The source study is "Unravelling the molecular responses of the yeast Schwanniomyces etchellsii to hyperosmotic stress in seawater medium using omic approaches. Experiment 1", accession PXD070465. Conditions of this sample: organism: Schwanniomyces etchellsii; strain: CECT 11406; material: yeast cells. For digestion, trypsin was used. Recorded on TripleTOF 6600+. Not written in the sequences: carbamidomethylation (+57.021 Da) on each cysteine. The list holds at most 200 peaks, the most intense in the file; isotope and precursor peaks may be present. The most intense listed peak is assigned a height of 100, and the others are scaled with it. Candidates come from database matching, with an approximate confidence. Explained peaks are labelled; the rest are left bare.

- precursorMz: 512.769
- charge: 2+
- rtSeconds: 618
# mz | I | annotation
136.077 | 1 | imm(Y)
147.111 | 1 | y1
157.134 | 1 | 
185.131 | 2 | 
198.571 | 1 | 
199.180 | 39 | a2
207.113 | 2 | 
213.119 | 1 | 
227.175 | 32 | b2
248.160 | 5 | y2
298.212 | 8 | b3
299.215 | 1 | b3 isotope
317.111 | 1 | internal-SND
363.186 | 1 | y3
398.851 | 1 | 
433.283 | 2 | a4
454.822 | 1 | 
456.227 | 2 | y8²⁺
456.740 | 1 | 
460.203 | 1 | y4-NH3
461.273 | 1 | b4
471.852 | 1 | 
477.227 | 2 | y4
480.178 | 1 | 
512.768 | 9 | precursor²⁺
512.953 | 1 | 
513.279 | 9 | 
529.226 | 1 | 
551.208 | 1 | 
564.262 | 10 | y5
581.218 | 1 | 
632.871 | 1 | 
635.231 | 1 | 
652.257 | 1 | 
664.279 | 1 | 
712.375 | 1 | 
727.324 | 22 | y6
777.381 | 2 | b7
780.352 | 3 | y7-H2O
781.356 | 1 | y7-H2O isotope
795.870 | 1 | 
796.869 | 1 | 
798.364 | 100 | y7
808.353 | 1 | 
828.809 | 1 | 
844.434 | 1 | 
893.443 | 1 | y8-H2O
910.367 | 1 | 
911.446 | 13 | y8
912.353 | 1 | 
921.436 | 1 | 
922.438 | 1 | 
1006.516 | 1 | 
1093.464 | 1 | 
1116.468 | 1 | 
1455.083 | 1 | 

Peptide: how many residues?
Number of residues: 9.

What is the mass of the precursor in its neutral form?
Computed: 1023.523 Da. Method: (m/z − 1.00728) × 2.

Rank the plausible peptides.
LLAYSNDTK [99%]

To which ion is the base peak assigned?
The signal at m/z 798.364 is annotated y7: the last 7 residues (AYSNDTK), charge 1+.

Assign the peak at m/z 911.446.
At m/z 911.446: y8, corresponding to the last 8 residues (LAYSNDTK), charge 1+.